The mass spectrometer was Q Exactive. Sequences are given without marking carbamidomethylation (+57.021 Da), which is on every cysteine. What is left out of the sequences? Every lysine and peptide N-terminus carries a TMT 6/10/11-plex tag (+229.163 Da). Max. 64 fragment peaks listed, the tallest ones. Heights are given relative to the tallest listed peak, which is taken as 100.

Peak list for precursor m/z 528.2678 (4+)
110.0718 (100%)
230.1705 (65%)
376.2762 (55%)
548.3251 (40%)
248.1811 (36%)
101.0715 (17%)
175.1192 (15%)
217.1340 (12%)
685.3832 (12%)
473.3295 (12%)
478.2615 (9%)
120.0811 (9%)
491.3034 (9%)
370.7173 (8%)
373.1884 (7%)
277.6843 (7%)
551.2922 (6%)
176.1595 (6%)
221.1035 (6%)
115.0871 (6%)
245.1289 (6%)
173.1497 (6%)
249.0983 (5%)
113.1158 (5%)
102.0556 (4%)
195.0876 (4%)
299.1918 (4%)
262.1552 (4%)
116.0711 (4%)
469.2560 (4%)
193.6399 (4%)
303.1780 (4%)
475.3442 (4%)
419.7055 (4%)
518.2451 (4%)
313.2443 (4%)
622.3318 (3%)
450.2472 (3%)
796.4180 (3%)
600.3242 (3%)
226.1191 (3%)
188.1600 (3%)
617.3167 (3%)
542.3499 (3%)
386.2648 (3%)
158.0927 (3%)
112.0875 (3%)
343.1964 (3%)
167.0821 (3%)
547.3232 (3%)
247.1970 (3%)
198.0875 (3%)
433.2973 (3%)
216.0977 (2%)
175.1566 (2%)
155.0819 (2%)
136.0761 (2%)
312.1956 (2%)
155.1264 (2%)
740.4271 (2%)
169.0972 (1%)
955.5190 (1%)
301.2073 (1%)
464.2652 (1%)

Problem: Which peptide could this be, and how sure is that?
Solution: RVS(+79.97)ADSQPFQHGDK
How sure: confident

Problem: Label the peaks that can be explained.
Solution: 101.0715 [Imm-Q], 110.0718 [Imm-H], 112.0875 [Imm-R-NH3], 120.0811 [Imm-F], 193.6399 [b1++], 195.0876 [internal HG], 198.0875 [internal SQ-H2O], 216.0977 [internal SQ], 217.1340 [internal PF-CO], 226.1191 [internal QP], 230.1705 [tag ion], 245.1289 [internal PF], 277.6843 [b3-H3PO4++], 343.1964 [y4++], 370.7173 [b5-H3PO4++], 373.1884 [internal QPF], 376.2762 [y1+], 419.7055 [b5++], 478.2615 [b7-H3PO4++], 491.3034 [y2+], 518.2451 [b7-H2O++], 548.3251 [y3+], 600.3242 [b9-H3PO4++], 685.3832 [y4+], 740.4271 [b5-H3PO4+], 796.4180 [y5-NH3+], 955.5190 [b7-H3PO4+]

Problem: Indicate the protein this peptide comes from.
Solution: E3 ubiquitin-protein ligase MIB2 (MIB2, Q96AX9), residues 249 to 262.

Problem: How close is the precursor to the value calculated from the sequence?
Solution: Theoretical m/z = 528.2675, thus error = +0.5 ppm.